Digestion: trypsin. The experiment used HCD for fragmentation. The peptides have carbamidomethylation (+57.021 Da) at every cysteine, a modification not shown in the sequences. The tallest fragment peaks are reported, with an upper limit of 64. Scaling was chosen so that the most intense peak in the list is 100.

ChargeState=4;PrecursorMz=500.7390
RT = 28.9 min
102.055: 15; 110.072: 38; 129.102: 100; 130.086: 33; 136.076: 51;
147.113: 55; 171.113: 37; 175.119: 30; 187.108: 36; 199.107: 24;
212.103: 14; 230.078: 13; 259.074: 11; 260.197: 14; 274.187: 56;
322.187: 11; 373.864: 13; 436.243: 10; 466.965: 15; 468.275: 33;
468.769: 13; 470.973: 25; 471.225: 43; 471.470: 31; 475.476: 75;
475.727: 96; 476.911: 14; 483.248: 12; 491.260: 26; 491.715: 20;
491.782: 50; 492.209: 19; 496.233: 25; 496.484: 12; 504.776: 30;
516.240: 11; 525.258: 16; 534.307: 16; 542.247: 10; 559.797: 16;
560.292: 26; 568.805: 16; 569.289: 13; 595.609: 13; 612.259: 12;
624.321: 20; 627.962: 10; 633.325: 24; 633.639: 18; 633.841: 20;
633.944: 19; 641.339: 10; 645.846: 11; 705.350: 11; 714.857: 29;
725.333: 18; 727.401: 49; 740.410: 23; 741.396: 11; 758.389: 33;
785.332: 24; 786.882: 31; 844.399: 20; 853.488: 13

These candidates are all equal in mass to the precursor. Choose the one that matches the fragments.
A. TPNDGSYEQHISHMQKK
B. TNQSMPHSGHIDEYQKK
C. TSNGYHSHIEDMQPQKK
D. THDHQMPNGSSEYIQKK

Answer: A
Number of matched b and y ions: 13 for A, 3 for B, 2 for C and 2 for D.

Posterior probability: 99%
Fragment ions: y(1)-H2O (129.102), y(16)++++ iso1 (475.727), y(16)++++ (475.476), y(1) (147.113), imm Y (136.076), imm H (110.072), a(2) (171.113), y(6) (758.389), y(1)-NH3 (130.086), y(13)++ (786.882), y(8)++ (504.776), y(11)++ (714.857), y(9)-NH3++ (560.292), prec-H2O++++ (496.233), y(10)++ (633.325), b(2) (199.107), y(10)-H2O++ (624.321), y(14)++ (844.399), y(16)+++ (633.639), y(4) (534.307), int. HMQK (525.258), y(9)-H2O++ (559.797), y(9)++ (568.805), imm E (102.055), y(11)+++ (476.911), prec-NH3++++ (496.484), y(7)++ (436.243)